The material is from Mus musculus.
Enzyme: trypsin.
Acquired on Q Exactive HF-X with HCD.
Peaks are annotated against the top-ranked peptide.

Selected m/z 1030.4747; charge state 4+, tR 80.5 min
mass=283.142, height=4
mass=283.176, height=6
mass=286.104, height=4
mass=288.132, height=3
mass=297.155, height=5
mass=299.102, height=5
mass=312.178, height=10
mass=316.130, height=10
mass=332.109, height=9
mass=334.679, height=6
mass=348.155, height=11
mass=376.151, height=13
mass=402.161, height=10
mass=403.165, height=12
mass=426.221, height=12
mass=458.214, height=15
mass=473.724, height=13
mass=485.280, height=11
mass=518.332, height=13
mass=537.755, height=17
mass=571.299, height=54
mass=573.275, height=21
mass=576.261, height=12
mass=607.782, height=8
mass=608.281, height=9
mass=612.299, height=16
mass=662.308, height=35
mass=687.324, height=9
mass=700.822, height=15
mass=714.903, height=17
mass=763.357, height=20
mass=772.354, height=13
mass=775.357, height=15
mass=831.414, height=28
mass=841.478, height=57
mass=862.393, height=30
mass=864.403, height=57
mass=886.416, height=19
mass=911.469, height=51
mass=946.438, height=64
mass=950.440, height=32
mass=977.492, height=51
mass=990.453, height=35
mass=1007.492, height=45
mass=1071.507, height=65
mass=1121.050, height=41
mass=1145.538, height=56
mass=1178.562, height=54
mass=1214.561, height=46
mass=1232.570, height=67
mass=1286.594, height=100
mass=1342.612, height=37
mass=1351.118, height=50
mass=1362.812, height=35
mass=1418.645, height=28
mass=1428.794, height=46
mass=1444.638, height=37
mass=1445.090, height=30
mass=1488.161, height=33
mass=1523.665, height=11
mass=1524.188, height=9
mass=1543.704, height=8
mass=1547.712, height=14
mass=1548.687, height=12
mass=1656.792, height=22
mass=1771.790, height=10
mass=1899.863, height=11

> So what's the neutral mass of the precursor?
It is 4117.870 Da, since (m/z − 1.00728) × 4 gives that value.

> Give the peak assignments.
1286.594 is y20^2; 1232.570 is b10; 1071.507 is y16^2; 946.438 is b7; 1145.538 is b9; 571.299 is b4; 1178.562 is y18^2; 1351.118 is y21^2; 1214.561 is b10-18; 1121.050 is y17^2; 1342.612 is y21-17^2; 990.453 is y7; 950.440 is y14^2; 862.393 is y6; 831.414 is b6; 1418.645 is b11; 1656.792 is y12; 573.275 is b9^2; 886.416 is y13^2; 537.755 is b8^2; 612.299 is y4; 458.214 is b3; 700.822 is b11-18^2; 775.357 is y5; 1547.712 is b12; 376.151 is int. PYD; 473.724 is b7^2; 403.165 is int. SWE; 426.221 is y3; 1899.863 is y14; 402.161 is int. DQAS; 316.130 is int. WE; 312.178 is y2; 608.281 is b10-17^2; 332.109 is int. SED; 607.782 is b10-18^2; 334.679 is b5^2; 288.132 is y6^3

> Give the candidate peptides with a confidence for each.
{"WRDLPYDQASWESEDVEIQDYDLFKQSYWNHR": 0.98}

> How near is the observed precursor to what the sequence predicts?
By calculation the m/z is 1030.4700, which means an error of +4.6 ppm.

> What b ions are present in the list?
b3, b4, b5, b6, b7, b8, b9, b10, b11 and b12.

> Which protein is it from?
Chromodomain-helicase-DNA-binding protein 4 (Chd4, Q6PDQ2), residues 637 to 668.